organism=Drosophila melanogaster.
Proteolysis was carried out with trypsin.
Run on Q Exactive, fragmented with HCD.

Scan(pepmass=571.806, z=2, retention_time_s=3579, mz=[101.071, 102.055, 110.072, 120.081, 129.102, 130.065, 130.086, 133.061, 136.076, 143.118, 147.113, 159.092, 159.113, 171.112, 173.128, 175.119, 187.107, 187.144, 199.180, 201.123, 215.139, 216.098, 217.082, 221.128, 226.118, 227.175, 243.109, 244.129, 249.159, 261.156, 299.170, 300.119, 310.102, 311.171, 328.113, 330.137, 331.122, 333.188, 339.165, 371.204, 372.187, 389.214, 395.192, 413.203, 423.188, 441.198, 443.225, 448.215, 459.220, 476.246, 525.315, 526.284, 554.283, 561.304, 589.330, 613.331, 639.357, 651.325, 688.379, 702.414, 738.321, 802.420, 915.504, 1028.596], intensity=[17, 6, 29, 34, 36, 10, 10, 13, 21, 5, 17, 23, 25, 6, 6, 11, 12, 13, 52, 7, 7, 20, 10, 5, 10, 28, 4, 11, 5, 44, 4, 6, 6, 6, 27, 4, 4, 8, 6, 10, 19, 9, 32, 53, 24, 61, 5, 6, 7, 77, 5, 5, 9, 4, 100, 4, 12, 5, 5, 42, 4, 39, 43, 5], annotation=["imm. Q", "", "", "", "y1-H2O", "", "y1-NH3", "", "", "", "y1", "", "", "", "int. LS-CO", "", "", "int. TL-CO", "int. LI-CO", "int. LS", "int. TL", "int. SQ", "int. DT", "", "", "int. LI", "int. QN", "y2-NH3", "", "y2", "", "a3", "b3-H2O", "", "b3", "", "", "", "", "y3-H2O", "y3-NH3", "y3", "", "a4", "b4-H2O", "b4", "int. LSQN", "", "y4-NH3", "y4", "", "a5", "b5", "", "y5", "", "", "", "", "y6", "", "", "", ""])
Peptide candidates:
1) [Gln->pyro-Glu]-QDTLILSQNK: 99%
PTMs: cyclisation to pyroglutamate on the N-terminus | Chemical formula: C49H83N13O18 | Monoisotopic mass: 1141.5979 Da | Share of listed intensity explained: 64% | Bond coverage: 7 of 9 | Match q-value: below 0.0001 | Protein match: FACT complex subunit spt16 (dre4, Q8IRG6) | Residues: 654-663 | Organism: Drosophila melanogaster